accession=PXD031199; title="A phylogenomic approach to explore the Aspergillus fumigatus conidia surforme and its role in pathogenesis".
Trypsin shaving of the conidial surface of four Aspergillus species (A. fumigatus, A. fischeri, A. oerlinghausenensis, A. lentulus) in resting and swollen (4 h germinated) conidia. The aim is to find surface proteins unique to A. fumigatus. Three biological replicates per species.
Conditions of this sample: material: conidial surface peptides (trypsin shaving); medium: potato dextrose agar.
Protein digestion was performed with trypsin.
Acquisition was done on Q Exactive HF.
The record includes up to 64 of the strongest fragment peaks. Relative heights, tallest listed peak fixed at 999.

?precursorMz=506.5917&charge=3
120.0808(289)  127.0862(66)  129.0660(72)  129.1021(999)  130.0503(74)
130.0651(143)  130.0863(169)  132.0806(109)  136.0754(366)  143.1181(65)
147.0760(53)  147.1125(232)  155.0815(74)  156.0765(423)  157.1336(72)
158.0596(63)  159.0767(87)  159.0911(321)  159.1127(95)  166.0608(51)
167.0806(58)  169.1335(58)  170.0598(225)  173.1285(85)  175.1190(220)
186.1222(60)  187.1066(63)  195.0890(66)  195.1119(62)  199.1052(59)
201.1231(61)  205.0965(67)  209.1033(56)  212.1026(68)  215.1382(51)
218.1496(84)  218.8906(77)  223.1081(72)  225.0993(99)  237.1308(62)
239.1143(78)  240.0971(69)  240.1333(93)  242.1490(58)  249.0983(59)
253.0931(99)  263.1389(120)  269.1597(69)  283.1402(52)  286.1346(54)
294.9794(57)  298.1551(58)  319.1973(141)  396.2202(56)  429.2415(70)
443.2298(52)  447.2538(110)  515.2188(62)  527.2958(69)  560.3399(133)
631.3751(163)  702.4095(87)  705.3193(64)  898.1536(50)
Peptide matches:
1) WKEDEQAAIQTAK, probability 0.99
Modified residues: none | Molecular formula: C66H104N18O23 | Precursor error: +0.7 ppm | Matched intensity: 36% | Cleavages seen: 7 of 12 | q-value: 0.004 | Observed mass: 1516.753 Da | Order not fixed by the main ion series: W1-Q6
What each peak is: 129.1021 (y1-H2O); 130.0863 (y1-NH3); 147.1125 (y1); 159.0911 (imm(W)); 201.1231 (y2-NH3); 218.1496 (y2); 298.1551 (b2-NH3); 319.1973 (y3); 429.2415 (y4-H2O); 447.2538 (y4); 560.3399 (y5); 631.3751 (y6); 702.4095 (y7)